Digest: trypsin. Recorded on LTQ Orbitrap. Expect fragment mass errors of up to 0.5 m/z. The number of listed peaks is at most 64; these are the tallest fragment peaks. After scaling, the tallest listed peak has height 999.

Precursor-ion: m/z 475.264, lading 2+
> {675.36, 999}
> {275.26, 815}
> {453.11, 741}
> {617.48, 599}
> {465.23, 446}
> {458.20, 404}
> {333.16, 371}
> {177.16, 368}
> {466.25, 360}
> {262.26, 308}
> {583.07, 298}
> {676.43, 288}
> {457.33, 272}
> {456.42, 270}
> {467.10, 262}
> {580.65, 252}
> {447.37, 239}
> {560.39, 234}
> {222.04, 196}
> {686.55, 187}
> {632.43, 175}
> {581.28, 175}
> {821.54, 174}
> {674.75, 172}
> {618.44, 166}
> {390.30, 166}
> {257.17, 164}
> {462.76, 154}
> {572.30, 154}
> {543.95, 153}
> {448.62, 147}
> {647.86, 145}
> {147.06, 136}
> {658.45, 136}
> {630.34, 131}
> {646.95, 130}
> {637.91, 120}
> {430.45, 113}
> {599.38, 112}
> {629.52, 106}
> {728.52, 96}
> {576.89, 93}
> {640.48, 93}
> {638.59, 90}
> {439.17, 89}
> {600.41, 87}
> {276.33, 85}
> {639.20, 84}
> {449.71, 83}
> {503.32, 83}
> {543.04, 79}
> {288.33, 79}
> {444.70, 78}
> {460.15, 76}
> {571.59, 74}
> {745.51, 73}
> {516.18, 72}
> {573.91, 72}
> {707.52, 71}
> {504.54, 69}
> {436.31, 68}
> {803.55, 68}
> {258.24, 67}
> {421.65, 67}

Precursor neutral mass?
Mass (neutral) 948.513 Da, computed as (m/z − 1.00728) × 2.

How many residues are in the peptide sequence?
7 residues in total.

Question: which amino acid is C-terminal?
K, lysine.

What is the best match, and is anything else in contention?
1. [Carbamidomethyl]-FQNLDKK [good]

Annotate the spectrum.
147.06 (y1), 177.16 (a1), 275.26 (y2), 333.16 (b2), 390.30 (y3), 447.37 (b3), 503.32 (y4), 560.39 (b4), 599.38 (y5-H2O), 617.48 (y5), 618.44 (y5 isotope), 675.36 (b5), 676.43 (b5 isotope), 745.51 (y6), 803.55 (b6)

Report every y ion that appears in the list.
y1, y2, y3, y4, y5 and y6.

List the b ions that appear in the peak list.
b2, b3, b4, b5 and b6.

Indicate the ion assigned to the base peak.
m/z 675.36: b5, the first 5 residues (FQNLD), charge 1+.

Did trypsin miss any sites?
1 (after K6).